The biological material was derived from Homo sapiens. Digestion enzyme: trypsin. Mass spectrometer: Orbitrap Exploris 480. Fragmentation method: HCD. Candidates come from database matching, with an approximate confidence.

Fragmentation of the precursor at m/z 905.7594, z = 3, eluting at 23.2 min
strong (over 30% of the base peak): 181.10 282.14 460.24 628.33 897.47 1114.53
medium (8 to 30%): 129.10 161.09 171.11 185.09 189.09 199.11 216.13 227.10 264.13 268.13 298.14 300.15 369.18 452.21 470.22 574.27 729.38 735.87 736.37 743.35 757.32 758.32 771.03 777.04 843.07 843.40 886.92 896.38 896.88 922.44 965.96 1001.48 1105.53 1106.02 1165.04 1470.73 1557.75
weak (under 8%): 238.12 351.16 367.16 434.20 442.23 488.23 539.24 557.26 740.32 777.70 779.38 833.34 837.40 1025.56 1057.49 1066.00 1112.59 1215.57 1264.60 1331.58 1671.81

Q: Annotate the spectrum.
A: 460.24 y4; 628.33 y6 +PA; 729.38 y7 +T; 897.47 y9 +PA; 1025.56 y10 +K; 1112.59 y11 +S; 1470.73 y14 +PC[+57.0215]T; 735.87 y14(2+); 1557.75 y15 +S; 779.38 y15(2+); 1671.81 y16 +N; 886.92 y17(2+) +T; 922.44 y18(2+) +A; 965.96 y19(2+) +S; 1001.48 y20(2+) +A; 1066.00 y21(2+) +E; 1114.53 y22(2+) +P; 1165.04 y23(2+) +T; 1215.57 y24(2+) +T; 189.09 b2 +TS; 488.23 b5 +PTT; 129.10 y1-H2O; 442.23 y4-H2O; 1057.49 y21-NH3(2+); 1105.53 y22-H2O(2+); 1106.02 y22-NH3(2+); 268.13 b3-H2O; 369.18 b4-H2O; 470.22 b5-H2O; 161.09 a2; 171.11 int(PT-CO); 181.10 int(PT-H2O); 185.09 int(SP); 199.11 int(PT); 216.13 int(SK); 227.10 int(PE); 282.14 int(PTT-H2O); 298.14 int(PEA); 300.15 int(PTT); 736.37 y14(2+) 13C

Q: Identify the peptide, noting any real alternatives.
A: TSPTTPEASATNSPC[+57.0215]TSKPATPAPSEK
Confidence: confident